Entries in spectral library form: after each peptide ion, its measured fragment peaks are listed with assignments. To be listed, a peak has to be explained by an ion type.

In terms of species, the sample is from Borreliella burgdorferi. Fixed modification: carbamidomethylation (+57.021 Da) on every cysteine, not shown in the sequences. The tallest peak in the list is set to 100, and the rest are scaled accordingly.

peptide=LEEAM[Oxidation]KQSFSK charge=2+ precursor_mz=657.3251
102.0552/9 [immonium E]
120.0809/8 [immonium F]
129.1024/31 [y1-18]
130.0864/16 [y1-17]
147.1130/26 [y1]
215.1393/100 [a2]
234.1452/51 [y2]
243.1344/83 [b2]
259.0929/9 [EE internal]
276.1379/7 [M[Oxidation]K internal]
372.1775/23 [b3]
381.2140/14 [y3]
439.7414/12 [y8-64^2]
443.2146/10 [b4]
468.2465/30 [y4]
471.7409/12 [y8^2]
504.2626/19 [y9-64^2]
527.2566/18 [y9-18^2]
536.2622/20 [y9^2]
568.7847/22 [y10-64^2]
578.2950/14 [y5-18]
579.2802/14 [y5-17]
591.7780/15 [y10-18^2]
596.3054/32 [y5]
600.7834/17 [y10^2]
625.3263/64 [parent-64^2]
724.4008/44 [y6]
807.4374/33 [y7-64]
871.4362/23 [y7]
878.4749/46 [y8-64]
942.4728/31 [y8]
1007.5168/56 [y9-64]
1053.5050/10 [y9-18]
1071.5155/44 [y9]
1136.5602/18 [y10-64]
1200.5586/8 [y10]
How sure: 99%